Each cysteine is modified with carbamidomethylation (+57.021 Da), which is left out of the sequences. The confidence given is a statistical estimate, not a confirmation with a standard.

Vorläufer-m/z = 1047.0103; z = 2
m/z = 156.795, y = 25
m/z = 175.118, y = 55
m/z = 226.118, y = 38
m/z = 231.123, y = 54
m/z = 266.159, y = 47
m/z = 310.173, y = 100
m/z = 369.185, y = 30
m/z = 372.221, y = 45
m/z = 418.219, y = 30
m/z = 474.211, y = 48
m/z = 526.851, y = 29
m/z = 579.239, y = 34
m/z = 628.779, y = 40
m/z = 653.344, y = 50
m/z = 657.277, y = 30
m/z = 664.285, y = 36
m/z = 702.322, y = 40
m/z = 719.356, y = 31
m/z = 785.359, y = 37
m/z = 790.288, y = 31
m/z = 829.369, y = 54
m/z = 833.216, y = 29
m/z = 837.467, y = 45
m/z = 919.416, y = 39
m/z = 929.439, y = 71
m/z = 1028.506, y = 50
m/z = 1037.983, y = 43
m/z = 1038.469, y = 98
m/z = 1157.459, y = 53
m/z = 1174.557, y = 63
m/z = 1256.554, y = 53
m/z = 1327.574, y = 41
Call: KHENEFNEEVALTEIYK
Posterior probability: 90%
Calculated monoisotopic mass: 2092.0113 Da; Mass error: -2.5 ppm; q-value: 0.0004; Source protein: Plexin-C1 (PLXNC1, O60486); Location: 1510-1526; Organism: Homo sapiens; Neutral mass: 2092.006 Da
Peak labels:
y2+	310.173
y5+	653.344
y7+	837.467
b2+	266.159
b6+	785.359
b9+	1157.459
b9++	579.239
b10+	1256.554
b10++	628.779
b11+	1327.574
b11++	664.285
y12-H2O++	719.356
prec-H2O++	1037.983

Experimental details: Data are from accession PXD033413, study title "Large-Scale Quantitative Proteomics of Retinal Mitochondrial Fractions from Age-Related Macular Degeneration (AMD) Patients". Sample species: Homo sapiens. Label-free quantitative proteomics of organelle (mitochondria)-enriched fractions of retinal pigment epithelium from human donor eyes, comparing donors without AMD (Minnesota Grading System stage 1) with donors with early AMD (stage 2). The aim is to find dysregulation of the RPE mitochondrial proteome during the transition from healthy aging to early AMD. Recorded for this sample: material: retinal pigment epithelium, organelle-enriched fraction; clinical group: early AMD (Minnesota Grading System stage 2). Digestion: trypsin. What were the spectra measured on? Orbitrap Fusion Lumos.